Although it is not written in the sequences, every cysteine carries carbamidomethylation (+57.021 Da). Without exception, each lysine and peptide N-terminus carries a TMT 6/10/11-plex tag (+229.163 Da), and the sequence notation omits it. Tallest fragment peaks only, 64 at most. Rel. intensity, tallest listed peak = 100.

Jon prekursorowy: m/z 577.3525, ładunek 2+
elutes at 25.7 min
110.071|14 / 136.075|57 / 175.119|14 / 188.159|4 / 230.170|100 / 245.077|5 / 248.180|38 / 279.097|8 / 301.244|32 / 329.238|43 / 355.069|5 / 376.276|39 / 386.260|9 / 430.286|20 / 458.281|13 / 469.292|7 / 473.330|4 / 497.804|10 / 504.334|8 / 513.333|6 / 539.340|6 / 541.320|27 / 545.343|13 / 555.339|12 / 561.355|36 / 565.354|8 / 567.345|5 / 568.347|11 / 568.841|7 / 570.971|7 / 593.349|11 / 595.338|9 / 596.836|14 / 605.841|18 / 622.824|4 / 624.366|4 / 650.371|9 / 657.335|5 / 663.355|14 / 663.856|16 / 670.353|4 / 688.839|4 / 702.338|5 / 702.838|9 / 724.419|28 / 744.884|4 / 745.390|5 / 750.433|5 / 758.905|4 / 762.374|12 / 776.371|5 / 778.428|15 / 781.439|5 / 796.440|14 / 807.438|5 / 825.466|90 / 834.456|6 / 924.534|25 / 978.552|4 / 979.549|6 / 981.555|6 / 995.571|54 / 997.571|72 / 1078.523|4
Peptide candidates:
1. VTGYAGK (confidence 0.65)
2. VTYGAGK (confidence 0.10)
3. other (confidence 0.25)
The order of two neighbouring residues is in doubt.
Interpreted peaks (best match): y1 at 376.276; y3 at 504.334; y5 at 724.419; y6 at 825.466; b1 at 329.238; b2 at 430.286; b4 at 650.371; b6 at 778.428; b3-H2O at 469.292; a1 at 301.244; a6 at 750.433; precursor-H2O++ at 568.347; precursor-NH3++ at 568.841; Y immonium at 136.075; whole tag at 230.170

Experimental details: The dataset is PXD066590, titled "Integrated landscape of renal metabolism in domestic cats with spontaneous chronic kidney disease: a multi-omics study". Sampled organism(s): Felis catus. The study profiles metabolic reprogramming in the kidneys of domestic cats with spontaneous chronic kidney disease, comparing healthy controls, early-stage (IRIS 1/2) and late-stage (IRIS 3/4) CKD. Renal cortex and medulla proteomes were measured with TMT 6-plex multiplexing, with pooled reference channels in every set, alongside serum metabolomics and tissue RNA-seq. Recorded for this sample: material: kidney medulla. The proteins had been digested by trypsin. Spectra were acquired on Orbitrap Fusion Lumos.